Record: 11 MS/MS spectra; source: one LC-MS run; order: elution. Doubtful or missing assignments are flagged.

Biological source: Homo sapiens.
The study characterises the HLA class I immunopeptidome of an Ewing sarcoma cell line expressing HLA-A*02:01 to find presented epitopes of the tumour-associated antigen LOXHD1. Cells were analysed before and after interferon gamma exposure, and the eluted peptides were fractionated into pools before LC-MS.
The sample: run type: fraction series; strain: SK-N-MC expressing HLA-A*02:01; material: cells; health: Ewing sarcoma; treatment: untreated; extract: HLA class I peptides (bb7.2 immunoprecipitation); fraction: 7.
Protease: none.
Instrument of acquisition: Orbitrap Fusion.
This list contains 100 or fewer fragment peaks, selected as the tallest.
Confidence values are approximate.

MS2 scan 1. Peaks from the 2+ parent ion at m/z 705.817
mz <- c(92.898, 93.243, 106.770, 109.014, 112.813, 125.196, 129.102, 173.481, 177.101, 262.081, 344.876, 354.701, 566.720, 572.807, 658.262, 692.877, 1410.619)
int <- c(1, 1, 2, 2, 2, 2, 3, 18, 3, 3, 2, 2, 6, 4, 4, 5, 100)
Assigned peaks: none
Match: no confident match

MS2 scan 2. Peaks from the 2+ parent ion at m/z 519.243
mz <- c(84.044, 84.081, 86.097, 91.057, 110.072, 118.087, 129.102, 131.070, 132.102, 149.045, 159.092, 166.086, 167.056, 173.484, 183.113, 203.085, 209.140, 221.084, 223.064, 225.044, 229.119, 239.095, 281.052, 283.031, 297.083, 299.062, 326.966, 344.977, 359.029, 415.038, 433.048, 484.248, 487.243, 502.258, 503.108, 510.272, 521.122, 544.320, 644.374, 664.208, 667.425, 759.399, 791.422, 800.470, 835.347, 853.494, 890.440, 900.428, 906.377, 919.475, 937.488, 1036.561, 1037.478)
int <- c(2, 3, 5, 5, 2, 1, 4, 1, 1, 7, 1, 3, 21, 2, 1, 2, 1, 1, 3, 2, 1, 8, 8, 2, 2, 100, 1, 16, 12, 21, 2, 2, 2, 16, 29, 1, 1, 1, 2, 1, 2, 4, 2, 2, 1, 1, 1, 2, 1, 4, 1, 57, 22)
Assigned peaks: 84.044 is immonium E-H2O, 86.097 is immonium L/I, 132.102 is y1, 487.243 is p-CH4SO++, 644.374 is y6, 759.399 is y7, 835.347 is b7, 890.440 is y8, 906.377 is b8, 1037.478 is p
Match: M[+15.9949]MDGRVEAI (90%)
Mods: oxidation on M1; Order not shown by the fragments: G4-E7

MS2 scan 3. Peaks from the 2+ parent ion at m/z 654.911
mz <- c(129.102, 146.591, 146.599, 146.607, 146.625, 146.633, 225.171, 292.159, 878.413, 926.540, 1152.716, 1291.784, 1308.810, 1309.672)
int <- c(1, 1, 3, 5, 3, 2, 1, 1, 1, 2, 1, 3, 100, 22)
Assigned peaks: 926.540 is y8, 1152.716 is y10, 1308.810 is p
Match: RLLPKVQEVAR (60%)

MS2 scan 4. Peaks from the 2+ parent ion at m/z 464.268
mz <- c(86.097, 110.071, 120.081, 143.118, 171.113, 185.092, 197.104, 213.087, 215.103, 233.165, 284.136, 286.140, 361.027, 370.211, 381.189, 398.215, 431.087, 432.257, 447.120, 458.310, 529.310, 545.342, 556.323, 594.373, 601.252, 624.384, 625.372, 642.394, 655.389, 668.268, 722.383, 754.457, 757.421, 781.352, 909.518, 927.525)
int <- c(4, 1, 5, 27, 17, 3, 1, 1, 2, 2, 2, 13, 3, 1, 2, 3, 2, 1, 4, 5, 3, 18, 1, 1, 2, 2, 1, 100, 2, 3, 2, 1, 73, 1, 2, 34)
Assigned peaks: 86.097 is immonium L/I, 143.118 is a2, 171.113 is b2, 185.092 is int(PS), 213.087 is int(DP), 215.103 is int(VD), 286.140 is b3, 370.211 is y7-H2O++, 398.215 is int(PSGR), 458.310 is y4, 545.342 is y5, 624.384 is y6-H2O, 625.372 is y6-NH3, 642.394 is y6, 757.421 is y7, 927.525 is p
Match: AVDPSGRLL (95%)
Mods: none; Order not shown by the fragments: A1-V2, G6-L9

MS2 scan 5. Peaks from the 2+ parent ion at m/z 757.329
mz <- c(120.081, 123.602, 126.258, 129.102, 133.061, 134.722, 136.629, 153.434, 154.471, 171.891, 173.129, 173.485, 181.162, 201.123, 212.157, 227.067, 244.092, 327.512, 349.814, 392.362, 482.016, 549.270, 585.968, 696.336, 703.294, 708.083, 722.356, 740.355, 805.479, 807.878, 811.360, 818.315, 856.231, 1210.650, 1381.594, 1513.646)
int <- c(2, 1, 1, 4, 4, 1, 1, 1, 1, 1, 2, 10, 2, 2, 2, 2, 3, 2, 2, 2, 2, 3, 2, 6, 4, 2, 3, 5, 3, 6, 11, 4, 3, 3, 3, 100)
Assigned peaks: 120.081 is immonium F, 133.061 is y1, 244.092 is y2-H2O, 549.270 is b5, 696.336 is b6, 703.294 is y6, 811.360 is b7, 818.315 is y7, 1381.594 is b12, 1513.646 is p
Match: DTKGFFDPNTEEN (90%)
Mods: none; Order not shown by the fragments: D1-F5, P8-E12

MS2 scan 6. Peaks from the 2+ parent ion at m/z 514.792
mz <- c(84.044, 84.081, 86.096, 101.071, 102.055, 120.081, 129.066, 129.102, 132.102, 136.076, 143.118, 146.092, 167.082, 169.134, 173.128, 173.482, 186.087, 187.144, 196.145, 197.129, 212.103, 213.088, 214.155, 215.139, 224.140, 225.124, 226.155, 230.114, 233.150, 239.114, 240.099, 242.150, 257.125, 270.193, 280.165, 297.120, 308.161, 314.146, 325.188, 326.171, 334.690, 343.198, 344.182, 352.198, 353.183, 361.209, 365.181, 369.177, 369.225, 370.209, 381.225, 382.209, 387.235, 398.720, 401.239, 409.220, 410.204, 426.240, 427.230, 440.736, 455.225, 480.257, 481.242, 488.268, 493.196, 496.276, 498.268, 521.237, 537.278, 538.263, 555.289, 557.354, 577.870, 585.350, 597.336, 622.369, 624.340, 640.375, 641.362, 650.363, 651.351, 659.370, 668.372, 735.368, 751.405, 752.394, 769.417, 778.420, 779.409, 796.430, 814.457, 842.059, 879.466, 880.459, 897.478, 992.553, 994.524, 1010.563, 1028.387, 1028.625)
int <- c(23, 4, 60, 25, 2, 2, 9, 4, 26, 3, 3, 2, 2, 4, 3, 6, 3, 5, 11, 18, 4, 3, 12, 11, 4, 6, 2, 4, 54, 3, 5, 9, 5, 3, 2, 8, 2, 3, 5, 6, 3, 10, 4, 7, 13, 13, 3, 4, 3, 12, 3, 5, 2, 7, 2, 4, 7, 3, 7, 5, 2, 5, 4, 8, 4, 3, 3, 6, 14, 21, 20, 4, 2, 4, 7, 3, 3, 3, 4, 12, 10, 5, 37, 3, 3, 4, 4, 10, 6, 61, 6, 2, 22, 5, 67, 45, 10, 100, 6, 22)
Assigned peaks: 84.044 is immonium Q-NH3, 86.096 is immonium L/I, 101.071 is a1, 132.102 is y1, 186.087 is int(QG), 212.103 is int(QT-H2O), 214.155 is a2, 215.139 is y2-H2O, 224.140 is b2-H2O, 225.124 is b2-NH3, 230.114 is int(QT), 233.150 is y2, 242.150 is b2, 257.125 is int(QQ), 314.146 is int(QQG), 343.198 is y3-H2O, 344.182 is y3-NH3, 352.198 is b3-H2O, 353.183 is b3-NH3, 361.209 is y3, 370.209 is b3, 427.230 is int(IQQG), 480.257 is b4-H2O, 481.242 is b4-NH3, 498.268 is b4, 537.278 is b5-H2O, 538.263 is b5-NH3, 555.289 is b5, 640.375 is a6, 641.362 is y6-H2O, 650.363 is b6-H2O, 651.351 is b6-NH3, 659.370 is y6, 668.372 is b6, 769.417 is y7-H2O, 778.420 is b7-H2O, 779.409 is b7-NH3, 796.430 is b7, 879.466 is b8-H2O, 880.459 is b8-NH3, 897.478 is b8
Match: QIQQGLQTL (98%)
Mods: none; Order not shown by the fragments: Q1-I2

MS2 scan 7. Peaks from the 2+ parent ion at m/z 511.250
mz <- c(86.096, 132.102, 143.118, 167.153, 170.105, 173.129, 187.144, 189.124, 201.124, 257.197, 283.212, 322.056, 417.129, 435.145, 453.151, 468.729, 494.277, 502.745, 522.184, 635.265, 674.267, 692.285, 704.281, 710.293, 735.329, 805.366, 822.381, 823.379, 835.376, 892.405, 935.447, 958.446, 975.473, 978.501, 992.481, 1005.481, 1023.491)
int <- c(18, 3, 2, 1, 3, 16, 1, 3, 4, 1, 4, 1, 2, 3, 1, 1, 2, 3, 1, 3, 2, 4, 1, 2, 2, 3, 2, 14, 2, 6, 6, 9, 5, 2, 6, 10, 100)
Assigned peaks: none
Match: unassigned

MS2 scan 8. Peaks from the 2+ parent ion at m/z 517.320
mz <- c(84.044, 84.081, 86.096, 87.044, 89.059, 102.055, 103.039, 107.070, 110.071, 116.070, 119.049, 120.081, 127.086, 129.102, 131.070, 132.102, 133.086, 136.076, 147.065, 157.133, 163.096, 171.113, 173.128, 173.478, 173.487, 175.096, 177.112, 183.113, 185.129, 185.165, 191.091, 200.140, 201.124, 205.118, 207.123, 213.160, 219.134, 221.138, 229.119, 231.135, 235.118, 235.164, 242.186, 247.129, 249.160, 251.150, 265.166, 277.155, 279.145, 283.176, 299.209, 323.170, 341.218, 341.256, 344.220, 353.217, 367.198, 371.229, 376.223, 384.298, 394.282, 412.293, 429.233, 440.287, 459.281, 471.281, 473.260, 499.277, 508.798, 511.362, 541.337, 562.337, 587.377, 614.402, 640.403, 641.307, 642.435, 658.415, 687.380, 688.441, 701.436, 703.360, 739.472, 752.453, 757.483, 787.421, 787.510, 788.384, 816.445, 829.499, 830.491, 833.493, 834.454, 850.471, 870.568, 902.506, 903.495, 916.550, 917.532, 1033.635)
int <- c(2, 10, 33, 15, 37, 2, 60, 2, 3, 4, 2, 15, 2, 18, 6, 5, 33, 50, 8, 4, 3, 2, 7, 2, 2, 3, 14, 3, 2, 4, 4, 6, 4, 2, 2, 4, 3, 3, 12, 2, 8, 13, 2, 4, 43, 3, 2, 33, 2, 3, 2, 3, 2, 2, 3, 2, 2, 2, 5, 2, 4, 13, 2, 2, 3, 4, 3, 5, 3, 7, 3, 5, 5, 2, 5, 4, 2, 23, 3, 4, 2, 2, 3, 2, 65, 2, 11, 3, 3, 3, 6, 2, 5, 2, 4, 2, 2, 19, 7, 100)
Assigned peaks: 84.044 is immonium E-H2O, 84.081 is immonium K-NH3, 86.096 is immonium L/I, 102.055 is immonium E, 136.076 is immonium Y, 229.119 is y2-H2O, 247.129 is y2, 249.160 is a2, 277.155 is b2, 299.209 is int(VAK), 341.256 is int(KLV), 376.223 is b3, 412.293 is int(LVAK), 459.281 is y4, 587.377 is y5, 640.403 is y6-H2O, 658.415 is y6, 688.441 is b6, 739.472 is y7-H2O, 757.483 is y7, 787.510 is b7, 870.568 is y8, 916.550 is b8, 1033.635 is p
Match: YLVAKLVEV (99%)
Mods: none; Order not shown by the fragments: none

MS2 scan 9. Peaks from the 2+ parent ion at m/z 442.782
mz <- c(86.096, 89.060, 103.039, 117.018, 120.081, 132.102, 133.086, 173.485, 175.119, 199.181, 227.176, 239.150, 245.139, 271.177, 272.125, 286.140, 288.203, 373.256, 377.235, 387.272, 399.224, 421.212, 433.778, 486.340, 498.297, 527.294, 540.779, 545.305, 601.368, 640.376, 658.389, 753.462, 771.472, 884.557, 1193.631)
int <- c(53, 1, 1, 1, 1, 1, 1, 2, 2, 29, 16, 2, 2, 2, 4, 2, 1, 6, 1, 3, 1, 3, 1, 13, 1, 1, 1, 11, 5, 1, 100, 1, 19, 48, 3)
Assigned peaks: 86.096 is immonium L/I, 132.102 is y1, 199.181 is a2, 227.176 is b2, 271.177 is y2-NH3, 272.125 is int(GDV), 286.140 is int(LGD), 288.203 is y2, 377.235 is b7++, 387.272 is y3, 399.224 is b4, 433.778 is p-H2O++, 486.340 is y4, 498.297 is b5, 601.368 is y5, 640.376 is y6-H2O, 658.389 is y6, 753.462 is b7, 771.472 is y7, 884.557 is p
Match: LLGDVVRL (99%)
Mods: none; Order not shown by the fragments: none

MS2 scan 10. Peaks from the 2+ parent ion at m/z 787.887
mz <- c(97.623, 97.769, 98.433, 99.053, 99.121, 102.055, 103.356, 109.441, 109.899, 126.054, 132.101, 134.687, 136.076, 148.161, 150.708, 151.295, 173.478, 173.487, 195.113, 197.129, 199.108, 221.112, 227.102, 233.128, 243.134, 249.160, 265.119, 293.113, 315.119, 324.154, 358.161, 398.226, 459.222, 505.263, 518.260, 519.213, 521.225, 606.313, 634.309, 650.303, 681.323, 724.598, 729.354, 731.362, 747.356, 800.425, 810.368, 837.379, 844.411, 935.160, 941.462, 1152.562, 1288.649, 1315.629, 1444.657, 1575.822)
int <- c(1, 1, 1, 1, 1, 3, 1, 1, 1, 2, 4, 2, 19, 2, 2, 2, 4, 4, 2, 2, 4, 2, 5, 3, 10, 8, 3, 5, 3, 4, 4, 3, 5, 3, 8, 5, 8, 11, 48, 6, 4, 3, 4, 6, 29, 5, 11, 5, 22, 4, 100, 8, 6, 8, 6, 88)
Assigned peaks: 102.055 is immonium E, 132.101 is y1, 136.076 is immonium Y, 195.113 is int(PP), 199.108 is int(PE-CO), 227.102 is int(PE), 243.134 is y2-H2O, 249.160 is a2, 265.119 is int(EY-CO), 293.113 is int(EY), 324.154 is int(PPE), 358.161 is int(LED), 518.260 is int(PPPPE), 519.213 is int(PEYE), 521.225 is b4, 606.313 is a5, 634.309 is b5, 650.303 is y5, 681.323 is int(PPPPEY), 731.362 is b6, 747.356 is y6, 844.411 is y7, 941.462 is y8
Match: YLEDLPPPPEYEL (98%)
Mods: none; Order not shown by the fragments: Y1-D4, P9-E12

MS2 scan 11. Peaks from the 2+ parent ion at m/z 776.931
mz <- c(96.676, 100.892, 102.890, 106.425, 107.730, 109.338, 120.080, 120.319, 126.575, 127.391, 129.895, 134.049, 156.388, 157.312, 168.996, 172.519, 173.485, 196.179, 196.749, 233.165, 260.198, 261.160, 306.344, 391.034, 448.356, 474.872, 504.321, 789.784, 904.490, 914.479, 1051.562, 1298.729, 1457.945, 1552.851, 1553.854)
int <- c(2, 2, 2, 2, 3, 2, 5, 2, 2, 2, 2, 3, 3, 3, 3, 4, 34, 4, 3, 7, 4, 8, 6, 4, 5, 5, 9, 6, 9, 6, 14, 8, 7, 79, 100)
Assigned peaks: none
Match: unidentified